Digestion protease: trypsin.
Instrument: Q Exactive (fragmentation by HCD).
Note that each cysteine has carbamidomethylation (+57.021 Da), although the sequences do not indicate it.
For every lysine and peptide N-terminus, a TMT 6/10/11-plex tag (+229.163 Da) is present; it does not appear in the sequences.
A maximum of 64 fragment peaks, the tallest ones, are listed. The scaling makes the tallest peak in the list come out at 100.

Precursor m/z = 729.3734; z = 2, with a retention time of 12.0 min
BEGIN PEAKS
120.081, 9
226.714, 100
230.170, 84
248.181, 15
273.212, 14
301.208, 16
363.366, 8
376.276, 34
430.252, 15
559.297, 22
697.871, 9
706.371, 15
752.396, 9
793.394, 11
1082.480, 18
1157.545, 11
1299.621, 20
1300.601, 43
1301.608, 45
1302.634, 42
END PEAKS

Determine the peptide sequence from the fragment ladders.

Precursor neutral mass is 1456.732 Da (m/z 729.3734, charge state 2+).

From the C-terminus, the y series, with water plus one proton (19.018) as its origin:
y1 376.276: +357.258 = K(+229.16)
y 752.396: +376.120 = residues left unassigned
y 1157.545: +405.149 = residues left unassigned
Final y -> MH+: 300.19 = A with the terminal +229.16

b fragments, read from the N-terminus, starting with one proton (1.007):
b1 301.208: +300.201 = A with the terminal +229.16
b2 430.252: +129.044 = E
b3 559.297: +129.045 = E
b4 706.371: +147.074 = F
b5 793.394: +87.023 = S
b7 1082.480: +289.086 = a gap, perhaps C(+57.02) + E
From: last b ion; to: whole peptide (MH+ - H2O); difference: 357.25 = K(+229.16)

Reading, N- to C-terminus: AEEFS[289.086]K (unresolved stretches are given as masses).

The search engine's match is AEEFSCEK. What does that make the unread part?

289.086 = C(cam)E (calculated 289.073)
Calculated mass 1456.727 Da; observed 1456.732 Da.

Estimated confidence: probable
Annotation:
120.08	imm. F
230.17	intact tag
273.21	a1+
301.21	b1+
376.28	y1+
430.25	b2+
559.30	b3+
706.37	b4+
752.40	y4+
793.39	b5+
1082.48	b7+
1157.55	y7+